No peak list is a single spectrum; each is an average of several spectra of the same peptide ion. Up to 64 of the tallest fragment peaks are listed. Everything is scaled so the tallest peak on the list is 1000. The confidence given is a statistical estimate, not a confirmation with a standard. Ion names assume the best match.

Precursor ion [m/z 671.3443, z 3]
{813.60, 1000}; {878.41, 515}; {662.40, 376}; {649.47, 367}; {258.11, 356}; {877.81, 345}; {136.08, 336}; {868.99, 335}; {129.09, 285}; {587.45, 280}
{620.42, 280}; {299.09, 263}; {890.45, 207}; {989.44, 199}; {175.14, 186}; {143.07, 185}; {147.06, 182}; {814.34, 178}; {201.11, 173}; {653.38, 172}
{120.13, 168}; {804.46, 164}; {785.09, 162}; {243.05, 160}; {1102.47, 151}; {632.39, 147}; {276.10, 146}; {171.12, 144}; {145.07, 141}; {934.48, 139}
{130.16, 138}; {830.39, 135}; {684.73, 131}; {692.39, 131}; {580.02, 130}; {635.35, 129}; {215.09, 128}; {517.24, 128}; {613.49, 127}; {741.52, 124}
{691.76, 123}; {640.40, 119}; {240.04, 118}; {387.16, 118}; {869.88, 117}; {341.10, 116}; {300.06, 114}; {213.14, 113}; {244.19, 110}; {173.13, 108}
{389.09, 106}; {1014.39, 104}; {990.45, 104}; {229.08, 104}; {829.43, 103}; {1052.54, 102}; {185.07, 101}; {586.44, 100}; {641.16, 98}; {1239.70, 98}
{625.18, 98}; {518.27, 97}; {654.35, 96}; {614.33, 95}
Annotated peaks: y1 at 147.06, y2 at 276.10, y3 at 389.09, y4 at 517.24, y5 at 632.39, y7 at 890.45, y8 at 989.44, y9 at 1102.47, y10 at 1239.70, y10^2 at 620.42, y11^2 at 684.73, y12^2 at 741.52, y13^2 at 785.09, y14^2 at 813.60, y15^2 at 878.41, y16^2 at 934.48, b2 at 145.07, b3 at 258.11, b4 at 387.16, b16^2 at 868.99, y1-H2O at 129.09, b3-H2O at 240.04, y8+i at 990.45
Proposed peptide: SGLEGSIEHLVEEDKLEK (confident, 99%)
Mods: none

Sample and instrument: Source species: Zea mays. Fragmentation: HCD. Low-resolution MS/MS; allow 0.5 m/z on fragment masses.